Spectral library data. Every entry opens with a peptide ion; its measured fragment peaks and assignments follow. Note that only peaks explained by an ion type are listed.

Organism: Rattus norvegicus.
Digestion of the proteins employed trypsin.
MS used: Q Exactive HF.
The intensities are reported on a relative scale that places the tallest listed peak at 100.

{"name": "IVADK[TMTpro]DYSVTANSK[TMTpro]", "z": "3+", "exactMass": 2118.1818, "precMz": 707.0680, "peakList": [[136.0758, 49.21, "immonium Y"], [145.0973, 9.31, "internal TA-CO"], [159.1129, 8.19, "internal SV-CO"], [173.0922, 7.68, "internal TA"], [185.1650, 74.51, "a2"], [187.1078, 6.59, "internal SV"], [213.1599, 40.95, "b2"], [251.1028, 11.49, "internal YS"], [305.2148, 28.03, "whole tag"], [451.3203, 59.30, "y1"], [538.3526, 64.27, "y2"], [548.3370, 30.08, "internal DK[TMTpro]"], [619.3740, 31.32, "internal ADK[TMTpro]"], [635.3687, 20.35, "y3-NH3"], [652.3956, 88.29, "y3"], [663.3644, 38.29, "internal DK[TMTpro]D"], [711.4002, 10.42, "internal K[TMTpro]DY"], [718.4435, 11.61, "internal VADK[TMTpro]"], [723.4330, 75.42, "y4"], [734.4014, 86.32, "b11++"], [798.4330, 17.25, "internal K[TMTpro]DYS"], [806.4678, 6.29, "y5-H2O"], [807.4547, 19.26, "y5-NH3"], [824.4804, 100.00, "y5"], [826.4266, 12.07, "b13-NH3++"], [923.5483, 22.26, "y6"], [1010.5823, 33.71, "y7"], [1081.6221, 13.22, "a7"], [1109.6173, 9.93, "b7"], [1173.6464, 6.67, "y8"], [1178.6406, 7.41, "b8-H2O"], [1196.6514, 11.52, "b8"], [1907.0396, 13.82, "y12"]]}
Assignment confidence: 0.99

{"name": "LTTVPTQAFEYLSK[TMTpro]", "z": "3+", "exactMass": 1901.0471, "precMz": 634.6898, "peakList": [[120.0807, 22.63, "immonium F"], [136.0757, 53.22, "immonium Y"], [171.1128, 2.58, "internal PT-CO"], [173.1284, 5.43, "internal TV-CO"], [187.1441, 6.25, "a2"], [191.1179, 2.36, "internal AF-CO"], [197.1285, 7.01, "b2-H2O"], [199.1077, 2.76, "internal PT"], [201.1234, 2.02, "internal TV"], [215.1391, 4.71, "b2"], [219.1129, 2.05, "internal AF"], [277.1185, 5.10, "internal FE"], [298.1763, 22.66, "b3-H2O"], [305.2145, 4.87, "whole tag"], [309.1557, 8.40, "internal PTQ-H2O"], [316.1870, 2.37, "b3"], [327.1662, 13.15, "internal PTQ"], [397.2446, 5.54, "b4-H2O"], [398.2034, 13.66, "internal PTQA"], [415.2551, 2.52, "b4"], [451.3199, 40.72, "y1"], [520.3416, 2.31, "y2-H2O"], [538.3521, 100.00, "y2"], [545.2722, 6.74, "internal PTQAF"], [651.4361, 25.98, "y3"], [674.3145, 16.77, "internal PTQAFE"], [723.4036, 3.54, "b7-H2O"], [794.4401, 4.08, "b8-H2O"], [796.4907, 1.91, "y4-H2O"], [812.4506, 3.96, "b8"], [814.5026, 13.59, "y4"], [925.5326, 2.64, "y5-H2O"], [943.5422, 7.18, "y5"], [1070.5519, 2.71, "b10-H2O"], [1090.6106, 4.24, "y6"], [1161.6486, 2.89, "y7"]]}
Assignment confidence: 0.99

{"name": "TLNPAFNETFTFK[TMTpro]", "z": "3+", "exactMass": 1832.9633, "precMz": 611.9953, "peakList": [[120.0808, 100.00, "immonium F"], [141.1023, 7.76, "internal PA-CO"], [169.0972, 12.40, "internal PA"], [187.1441, 53.37, "a2"], [212.1031, 8.86, "internal NP"], [215.1391, 17.09, "b2"], [221.1286, 16.61, "internal TF-CO"], [228.1344, 3.83, "internal LN"], [231.1128, 2.98, "internal TF-H2O"], [244.0929, 4.31, "internal NE"], [249.1235, 4.44, "internal TF"], [262.1188, 3.84, "internal FN"], [283.1400, 5.52, "internal NPA"], [305.2146, 9.41, "whole tag"], [316.1657, 5.11, "internal PAF"], [329.1823, 5.55, "b3"], [430.2086, 8.14, "internal NPAF"], [451.3202, 74.02, "y1"], [497.2721, 3.52, "b5"], [559.2514, 7.62, "internal PAFNE"], [598.3887, 49.41, "y2"], [644.3411, 3.32, "b6"], [660.2999, 3.39, "internal PAFNET"], [699.4368, 31.45, "y3"], [828.4945, 5.21, "y4-H2O"], [846.5052, 11.27, "y4"], [929.5468, 3.13, "y5-H2O"], [947.5544, 3.74, "y5"], [1058.5879, 3.22, "y6-H2O"]]}
Assignment confidence: 0.99

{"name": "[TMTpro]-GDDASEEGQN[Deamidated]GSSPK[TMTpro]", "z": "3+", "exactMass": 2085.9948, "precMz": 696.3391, "peakList": [[145.0609, 2.20, "internal GS"], [173.0559, 2.15, "internal N[Deamidated]G"], [186.0875, 8.17, "internal GQ"], [199.0716, 3.89, "internal SE-H2O"], [217.0822, 3.88, "internal SE"], [297.1197, 4.01, "internal EGQ-H2O"], [301.1147, 3.65, "internal GQN[Deamidated]"], [305.2148, 5.10, "whole tag"], [315.1302, 1.90, "internal EGQ"], [318.2065, 2.71, "y3++"], [346.1223, 2.46, "internal SEE"], [451.3204, 21.59, "y1"], [477.2633, 6.49, "b2"], [548.3734, 100.00, "y2"], [592.2906, 21.33, "b3"], [617.3970, 2.02, "y3-H2O"], [635.4053, 16.46, "y3"], [663.3279, 30.18, "b4"], [722.3654, 3.94, "a5"], [722.4380, 11.52, "y4"], [732.3494, 17.57, "b5-H2O"], [750.3597, 23.71, "b5"], [779.4595, 8.28, "y5"], [851.4072, 7.39, "a6"], [861.3914, 12.48, "b6-H2O"], [876.4779, 2.73, "y6-H2O"], [879.4022, 40.65, "b6"], [894.4859, 15.59, "y6"], [980.4512, 4.96, "a7"], [990.4340, 4.27, "b7-H2O"], [1004.5346, 2.58, "y7-H2O"], [1008.4453, 25.54, "b7"], [1047.4583, 1.85, "b8-H2O"], [1065.4677, 14.39, "b8"], [1079.5642, 1.70, "y8"], [1165.5295, 3.04, "a9"], [1193.5254, 9.33, "b9"]]}
Assignment confidence: 0.99

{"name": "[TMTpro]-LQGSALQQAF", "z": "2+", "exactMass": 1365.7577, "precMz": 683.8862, "peakList": [[120.0808, 13.01, "immonium F"], [157.1336, 2.61, "internal AL-CO"], [166.0863, 14.93, "y1"], [172.1081, 3.34, "internal QA-CO"], [185.1285, 1.85, "internal AL"], [200.1031, 4.26, "internal QA"], [237.1235, 4.69, "y2"], [242.1500, 8.04, "internal LQ"], [257.1246, 7.45, "internal QQ"], [305.2146, 4.11, "whole tag"], [313.1871, 1.18, "internal ALQ"], [328.1618, 2.10, "internal QQA"], [347.1715, 6.84, "y3-H2O"], [370.2088, 1.58, "internal LQQ"], [390.3038, 3.61, "a1"], [418.2987, 17.48, "b1"], [475.2304, 2.39, "y4-H2O"], [546.3578, 17.33, "b2"], [603.3791, 8.87, "b3"], [662.4164, 6.29, "a4"], [672.4003, 31.42, "b4-H2O"], [690.4111, 31.54, "b4"], [733.4534, 11.76, "a5"], [743.4376, 24.23, "b5-H2O"], [744.4227, 1.56, "b5-NH3"], [761.4481, 100.00, "b5"], [846.5371, 6.77, "a6"], [874.5320, 42.63, "b6"], [974.5969, 3.06, "a7"], [1002.5910, 16.65, "b7"], [1130.6497, 4.60, "b8"]]}
Assignment confidence: 0.99